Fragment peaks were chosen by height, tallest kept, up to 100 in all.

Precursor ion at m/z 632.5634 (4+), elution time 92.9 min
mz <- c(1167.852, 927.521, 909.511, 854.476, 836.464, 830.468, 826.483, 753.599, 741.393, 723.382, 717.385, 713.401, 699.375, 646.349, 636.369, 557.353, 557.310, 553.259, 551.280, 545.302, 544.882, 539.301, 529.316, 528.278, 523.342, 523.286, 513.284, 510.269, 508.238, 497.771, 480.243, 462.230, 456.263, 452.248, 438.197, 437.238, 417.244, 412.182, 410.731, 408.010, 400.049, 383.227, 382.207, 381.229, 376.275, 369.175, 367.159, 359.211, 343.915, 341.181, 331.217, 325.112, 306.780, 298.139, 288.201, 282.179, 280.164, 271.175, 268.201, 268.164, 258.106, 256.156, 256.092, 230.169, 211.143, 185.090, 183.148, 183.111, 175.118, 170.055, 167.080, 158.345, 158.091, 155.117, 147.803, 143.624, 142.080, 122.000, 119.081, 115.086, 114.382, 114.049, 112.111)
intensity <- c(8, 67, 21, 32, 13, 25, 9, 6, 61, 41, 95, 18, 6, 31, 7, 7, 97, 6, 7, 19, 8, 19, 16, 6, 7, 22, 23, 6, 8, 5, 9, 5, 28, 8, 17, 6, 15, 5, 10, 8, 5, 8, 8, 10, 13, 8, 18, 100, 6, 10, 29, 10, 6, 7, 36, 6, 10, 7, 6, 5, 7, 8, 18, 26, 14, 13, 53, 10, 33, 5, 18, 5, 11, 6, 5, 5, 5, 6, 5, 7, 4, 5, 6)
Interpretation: [+229.1629]-EPTPSIAS[+79.9663]DIS[+79.9663]LPIATQELR
How sure: firm, 99%
Error: +0.9 ppm
Backbone bonds with an ion: 13 of 19
Source protein: Extended synaptotagmin-2 (ESYT2, A0FGR8)
Protein positions: 751-770
Protein's organism: Homo sapiens
Measured neutral mass: 2526.224 Da
Ions assigned: 175.118 [y1+], 288.201 [y2+], 417.244 [y3+], 545.302 [y4+], 646.349 [y5+], 717.385 [y6+], 830.468 [y7+], 927.521 [y8+], 359.211 [b1+], 456.263 [b2+], 557.310 [b3+], 741.393 [b5+], 854.476 [b6+], 158.091 [y1-NH3+], 271.175 [y2-NH3+], 528.278 [y4-NH3+], 699.375 [y6-H2O+], 909.511 [y8-H2O+], 539.301 [b3-H2O+], 723.382 [b5-H2O+], 836.464 [b6-H2O+], 331.217 [a1+], 529.316 [a3+], 713.401 [a5+], 826.483 [a6+], 167.080 [int(PS-H2O)], 183.148 [int(LP-CO)], 185.090 [int(PS)], 211.143 [int(LP)], 258.106 [int(QE)], 282.179 [int(PIA)], 383.227 [int(PIAT)], 230.169 [whole tag]

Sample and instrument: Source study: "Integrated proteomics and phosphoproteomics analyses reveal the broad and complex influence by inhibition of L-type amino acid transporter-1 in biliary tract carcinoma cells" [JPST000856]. The sample analysed here came from Homo sapiens. The digesting enzyme was trypsin. Instrument used: Q Exactive.